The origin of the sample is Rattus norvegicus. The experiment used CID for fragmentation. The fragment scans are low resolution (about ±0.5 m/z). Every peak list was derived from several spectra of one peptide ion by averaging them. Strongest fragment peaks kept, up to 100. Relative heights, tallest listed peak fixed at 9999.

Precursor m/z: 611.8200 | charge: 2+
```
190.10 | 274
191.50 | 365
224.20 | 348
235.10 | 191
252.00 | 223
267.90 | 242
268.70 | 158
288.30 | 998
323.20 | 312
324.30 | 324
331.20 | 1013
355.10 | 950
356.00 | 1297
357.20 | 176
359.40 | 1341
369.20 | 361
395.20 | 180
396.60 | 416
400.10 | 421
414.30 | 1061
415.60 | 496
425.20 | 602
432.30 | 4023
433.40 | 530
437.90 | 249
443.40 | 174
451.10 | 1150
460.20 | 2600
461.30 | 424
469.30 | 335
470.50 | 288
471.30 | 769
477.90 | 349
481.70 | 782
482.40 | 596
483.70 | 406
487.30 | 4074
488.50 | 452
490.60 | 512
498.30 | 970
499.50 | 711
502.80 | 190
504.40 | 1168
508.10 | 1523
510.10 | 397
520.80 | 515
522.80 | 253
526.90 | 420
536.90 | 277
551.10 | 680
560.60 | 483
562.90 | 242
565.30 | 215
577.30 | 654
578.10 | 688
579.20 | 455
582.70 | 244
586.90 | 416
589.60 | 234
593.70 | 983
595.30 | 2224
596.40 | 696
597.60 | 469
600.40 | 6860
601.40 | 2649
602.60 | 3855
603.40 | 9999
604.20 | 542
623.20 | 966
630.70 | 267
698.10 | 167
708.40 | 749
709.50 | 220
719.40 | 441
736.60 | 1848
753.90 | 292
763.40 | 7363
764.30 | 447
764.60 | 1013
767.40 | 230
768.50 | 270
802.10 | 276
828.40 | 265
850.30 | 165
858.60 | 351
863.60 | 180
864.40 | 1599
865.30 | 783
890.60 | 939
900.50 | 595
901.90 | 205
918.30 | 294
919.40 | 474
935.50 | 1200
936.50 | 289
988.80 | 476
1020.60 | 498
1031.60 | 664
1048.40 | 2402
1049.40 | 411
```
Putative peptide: Q[-17.0265]PNHYLQALR (confidence 99%)
Formula: C55H83N17O15
Intensity explained: 52%
Cleavages seen: 8 of 9
Residues whose order the peaks leave open: Q1-P2
Annotation:
y2 288.30
b3 323.20
y3 359.40
a4 432.30
y7++ 451.10
b4 460.20
b4 iso1 461.30
y4-H2O 469.30
y4 487.30
y8++ 508.10
a5 595.30
y5 600.40
y5 iso1 601.40
p-H2O++ 602.60
b5 623.20
b6-NH3 719.40
y6 763.40
y6 iso1 764.30
b7 864.40
b7 iso1 865.30
y7 900.50
b8 935.50
b8 iso1 936.50
b9-NH3 1031.60
b9 1048.40
b9 iso1 1049.40